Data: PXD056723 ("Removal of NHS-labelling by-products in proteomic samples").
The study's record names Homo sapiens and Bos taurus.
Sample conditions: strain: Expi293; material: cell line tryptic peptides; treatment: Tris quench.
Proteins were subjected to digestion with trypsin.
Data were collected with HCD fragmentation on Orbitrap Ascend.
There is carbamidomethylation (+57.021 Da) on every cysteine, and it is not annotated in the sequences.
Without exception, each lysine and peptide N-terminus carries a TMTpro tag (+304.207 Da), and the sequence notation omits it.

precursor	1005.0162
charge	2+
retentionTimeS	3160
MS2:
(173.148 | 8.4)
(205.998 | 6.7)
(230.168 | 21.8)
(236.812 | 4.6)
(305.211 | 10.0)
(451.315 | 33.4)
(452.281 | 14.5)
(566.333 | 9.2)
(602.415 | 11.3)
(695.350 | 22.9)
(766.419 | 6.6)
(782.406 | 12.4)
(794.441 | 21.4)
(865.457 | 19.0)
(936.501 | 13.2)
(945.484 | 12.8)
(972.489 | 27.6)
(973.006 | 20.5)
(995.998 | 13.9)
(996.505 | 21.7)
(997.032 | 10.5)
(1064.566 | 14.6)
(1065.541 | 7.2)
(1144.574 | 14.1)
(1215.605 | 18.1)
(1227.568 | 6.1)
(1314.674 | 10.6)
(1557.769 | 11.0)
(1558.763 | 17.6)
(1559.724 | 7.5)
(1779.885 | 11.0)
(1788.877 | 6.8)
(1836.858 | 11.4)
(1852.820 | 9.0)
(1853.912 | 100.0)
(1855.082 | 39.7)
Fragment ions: 451.315 y1, 782.406 y4, 945.484 y5, 1144.574 y7, 1215.605 y8, 1557.769 y11, 452.281 b1, 566.333 b2, 794.441 b4, 865.457 b5, 936.501 b6, 1064.566 b7, 1314.674 b9, 1558.763 b11, 996.505 p-NH3 2+
ID: FNEVAAQYSEDK (prob. 0.99)
Explained intensity: 40%
Bond coverage: 9 of 11
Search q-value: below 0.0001
Residues whose order the peaks leave open: E3-V4, E10-D11